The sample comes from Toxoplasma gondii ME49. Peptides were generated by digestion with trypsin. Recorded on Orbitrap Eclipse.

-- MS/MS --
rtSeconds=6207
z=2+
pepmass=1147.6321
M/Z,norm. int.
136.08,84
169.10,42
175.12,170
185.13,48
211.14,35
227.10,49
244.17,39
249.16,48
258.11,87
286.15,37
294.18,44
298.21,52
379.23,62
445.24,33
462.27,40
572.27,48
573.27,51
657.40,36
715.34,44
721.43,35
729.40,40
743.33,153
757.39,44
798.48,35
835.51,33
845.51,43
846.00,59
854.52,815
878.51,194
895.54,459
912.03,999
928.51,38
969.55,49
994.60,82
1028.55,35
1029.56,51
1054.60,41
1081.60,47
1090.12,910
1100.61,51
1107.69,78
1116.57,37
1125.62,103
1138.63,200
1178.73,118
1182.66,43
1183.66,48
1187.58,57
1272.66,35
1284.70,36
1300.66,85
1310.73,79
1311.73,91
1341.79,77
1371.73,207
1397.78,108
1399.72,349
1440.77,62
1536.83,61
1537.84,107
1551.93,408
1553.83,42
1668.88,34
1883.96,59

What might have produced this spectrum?
DAAVDDRPLYALVPPLATLQR [confident, 99%]

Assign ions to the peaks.
136.08 -> imm. Y | 175.12 -> y1 | 185.13 -> internal AL | 211.14 -> internal PL | 258.11 -> b3 | 286.15 -> y2-NH3 | 294.18 -> internal VPP | 379.23 -> internal PPLA | 445.24 -> internal PLYA | 657.40 -> internal PLYALV | 715.34 -> a7 | 743.33 -> b7 | 798.48 -> y7 | 845.51 -> y15-H2O++ | 846.00 -> y15-NH3++ | 854.52 -> y15++ | 878.51 -> y8-NH3 | 895.54 -> y8 | 912.03 -> y16++ | 969.55 -> y17++ | 994.60 -> y9 | 1054.60 -> y19++ | 1081.60 -> y20-NH3++ | 1090.12 -> y20++ | 1107.69 -> y10 | 1138.63 -> precursor-H2O++ | 1178.73 -> y11 | 1187.58 -> b11 | 1272.66 -> a12 | 1300.66 -> b12 | 1341.79 -> y12 | 1371.73 -> a13 | 1399.72 -> b13 | 1551.93 -> y14

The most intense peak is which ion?
At m/z 912.03: y16++, corresponding to the last 16 residues (DRPLYALVPPLATLQR), charge 2+.

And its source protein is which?
Uncharacterized protein (TGME49_217680, S8EUV4), residues 887 to 907.